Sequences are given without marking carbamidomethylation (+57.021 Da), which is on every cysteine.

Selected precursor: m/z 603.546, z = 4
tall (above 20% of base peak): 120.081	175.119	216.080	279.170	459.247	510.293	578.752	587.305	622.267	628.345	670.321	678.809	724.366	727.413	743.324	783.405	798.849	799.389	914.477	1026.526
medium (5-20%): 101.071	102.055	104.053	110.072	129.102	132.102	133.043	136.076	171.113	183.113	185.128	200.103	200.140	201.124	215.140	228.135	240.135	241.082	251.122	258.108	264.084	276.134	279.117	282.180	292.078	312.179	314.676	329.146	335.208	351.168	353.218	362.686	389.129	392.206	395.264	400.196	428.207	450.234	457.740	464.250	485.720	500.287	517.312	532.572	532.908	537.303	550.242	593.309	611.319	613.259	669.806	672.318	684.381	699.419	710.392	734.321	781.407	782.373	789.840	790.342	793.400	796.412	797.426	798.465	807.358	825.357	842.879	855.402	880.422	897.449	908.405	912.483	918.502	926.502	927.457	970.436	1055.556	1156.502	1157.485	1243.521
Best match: [-17.0265]-QKIFQVAQELSGEDMHQFHR (99%)
Molecular formula: C106H159N31O32S
Share of listed intensity explained: 58%
Protein match: Translin-associated protein X (TSNAX, Q99598)
Species: Homo sapiens
Precursor neutral mass: 2410.155 Da
Residues whose order the peaks leave open: Q1-K2
Assignments:
imm(Q) 101.071
imm(E) 102.055
imm(M) 104.053
imm(H) 110.072
imm(F) 120.081
internal VA 171.113
y1 175.119
internal LS-H2O 183.113
internal AQ 200.103
internal QV-CO 200.140
internal LS 201.124
internal QV 228.135
b2 240.135
internal QE 258.108
internal FQ 276.134
y2 312.179
b5^2 314.676
internal AQE 329.146
b3-H2O 335.208
b3 353.218
y5^2 362.686
internal SGED 389.129
y6^2 428.207
y3 459.247
y7^2 485.720
b4 500.287
internal KIFQ 517.312
y8^2 550.242
y9^2 578.752
y4 587.305
b5-NH3 611.319
y10-H2O^2 613.259
y10^2 622.267
b5 628.345
y11-H2O^2 669.806
y11^2 678.809
a6 699.419
b6-NH3 710.392
y5 724.366
b6 727.413
y12-H2O^2 734.321
y12^2 743.324
y13-NH3^2 798.849
y13^2 807.358
y14^2 842.879
y6 855.402
b8 926.502
y7 970.436
b9 1055.556
y9 1156.502
y10 1243.521

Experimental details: The origin of the sample is Homo sapiens. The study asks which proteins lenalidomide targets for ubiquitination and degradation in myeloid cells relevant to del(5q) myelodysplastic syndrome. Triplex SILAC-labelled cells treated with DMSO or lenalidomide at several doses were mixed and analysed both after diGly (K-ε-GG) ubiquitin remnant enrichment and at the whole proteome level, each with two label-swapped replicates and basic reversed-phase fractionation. Recorded for this sample: extract: whole proteome; method: triplex SILAC (light/medium/heavy), basic reversed-phase fractionation, Q Exactive; silac mix: light DMSO, medium lenalidomide 1 uM, heavy lenalidomide 10 uM; fraction: 10. Proteins were subjected to digestion with trypsin. Fragmentation mode: HCD.